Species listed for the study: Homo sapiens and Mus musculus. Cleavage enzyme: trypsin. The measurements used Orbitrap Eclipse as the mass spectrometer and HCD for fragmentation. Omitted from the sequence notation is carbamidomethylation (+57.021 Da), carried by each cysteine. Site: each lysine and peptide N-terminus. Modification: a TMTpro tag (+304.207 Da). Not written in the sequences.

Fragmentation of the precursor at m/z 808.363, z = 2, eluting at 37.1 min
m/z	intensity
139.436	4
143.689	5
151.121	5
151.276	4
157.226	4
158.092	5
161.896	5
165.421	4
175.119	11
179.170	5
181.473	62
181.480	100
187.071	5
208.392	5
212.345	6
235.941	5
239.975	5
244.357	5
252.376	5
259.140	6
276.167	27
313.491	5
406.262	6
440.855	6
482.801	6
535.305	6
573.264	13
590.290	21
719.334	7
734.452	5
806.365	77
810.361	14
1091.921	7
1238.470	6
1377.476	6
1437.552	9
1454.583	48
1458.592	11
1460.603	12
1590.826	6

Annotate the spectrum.
175.119 [y1+ +R] | 276.167 [y2+ +T] | 590.290 [y5+ +QGE] | 719.334 [y6+ +E] | 806.365 [y7+ +S] | 406.262 [b1+ +T] | 535.305 [b2+ +E] | 810.361 [b4+ +CD] | 158.092 [y1-NH3+] | 259.140 [y2-NH3+] | 573.264 [y5-NH3+]

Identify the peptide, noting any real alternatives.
{"TECDSEQGETR": "99%"}

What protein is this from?
Bromodomain PHD finger transcription factor (Bptf, A2A654, Mus musculus), residues 1091 to 1101.

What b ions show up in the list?
b1, b2 and b4.

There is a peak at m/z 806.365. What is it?
Identity of m/z 806.365: y7+ - the last 7 residues (SEQGETR), charge 1+.